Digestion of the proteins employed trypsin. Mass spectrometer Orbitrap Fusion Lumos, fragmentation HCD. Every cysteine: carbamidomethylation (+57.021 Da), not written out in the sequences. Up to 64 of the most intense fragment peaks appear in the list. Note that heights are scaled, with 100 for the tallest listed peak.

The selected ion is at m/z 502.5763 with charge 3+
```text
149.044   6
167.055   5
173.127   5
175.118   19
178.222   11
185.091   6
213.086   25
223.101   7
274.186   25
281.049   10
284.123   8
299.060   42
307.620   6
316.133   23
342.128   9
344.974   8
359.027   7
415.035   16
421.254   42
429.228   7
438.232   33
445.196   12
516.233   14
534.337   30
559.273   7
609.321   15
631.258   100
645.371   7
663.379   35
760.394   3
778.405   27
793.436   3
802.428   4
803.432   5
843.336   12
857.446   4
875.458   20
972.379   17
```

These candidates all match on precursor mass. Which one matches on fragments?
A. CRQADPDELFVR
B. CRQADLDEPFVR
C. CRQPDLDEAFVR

(A)
Matches (b and y ions) = 15 for A, 10 for B and 5 for C.

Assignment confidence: 99%
Fragment ions:
  175.118 y1
  185.091 int(DP-CO)
  213.086 int(DP)
  223.101 b3^2
  274.186 y2
  284.123 int(ADP)
  307.620 b5-NH3^2
  316.133 b5^2
  342.128 int(PDE)
  421.254 y3
  429.228 y7-H2O^2
  438.232 y7^2
  445.196 b3
  516.233 b4
  534.337 y4
  631.258 b5
  645.371 y5-H2O
  663.379 y5
  760.394 y6-H2O
  778.405 y6
  843.336 b7
  857.446 y7-H2O
  875.458 y7
  972.379 b8